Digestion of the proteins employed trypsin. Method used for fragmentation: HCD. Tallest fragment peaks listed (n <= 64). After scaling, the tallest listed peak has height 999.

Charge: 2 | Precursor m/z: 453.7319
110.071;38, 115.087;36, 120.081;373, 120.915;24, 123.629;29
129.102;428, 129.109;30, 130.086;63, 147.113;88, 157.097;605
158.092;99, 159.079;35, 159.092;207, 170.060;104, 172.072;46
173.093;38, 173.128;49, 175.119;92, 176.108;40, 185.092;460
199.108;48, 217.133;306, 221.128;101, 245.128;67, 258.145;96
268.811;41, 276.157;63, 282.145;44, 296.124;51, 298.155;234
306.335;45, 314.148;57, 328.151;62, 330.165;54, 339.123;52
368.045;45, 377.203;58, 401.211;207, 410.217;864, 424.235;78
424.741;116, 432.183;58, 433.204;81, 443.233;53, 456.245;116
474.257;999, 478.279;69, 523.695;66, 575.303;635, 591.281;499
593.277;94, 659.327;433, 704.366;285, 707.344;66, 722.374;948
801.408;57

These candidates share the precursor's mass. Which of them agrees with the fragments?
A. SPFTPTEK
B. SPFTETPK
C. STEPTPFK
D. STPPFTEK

Answer: A

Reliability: 0.99
Ion assignments: 147.113: y1 | 276.157: y2 | 377.203: y3 | 474.257: y4 | 575.303: y5 | 722.374: y6 | 410.217: y7^2 | 185.092: b2 | 433.204: b4 | 129.102: y1-H2O | 130.086: y1-NH3 | 258.145: y2-H2O | 456.245: y4-H2O | 704.366: y6-H2O | 801.408: y7-H2O | 401.211: y7-H2O^2 | 314.148: b3-H2O | 157.097: a2 | 199.108: internal TP | 217.133: internal PF-CO | 245.128: internal PF | 328.151: internal PTE | 443.233: internal PFTP | 120.081: F immonium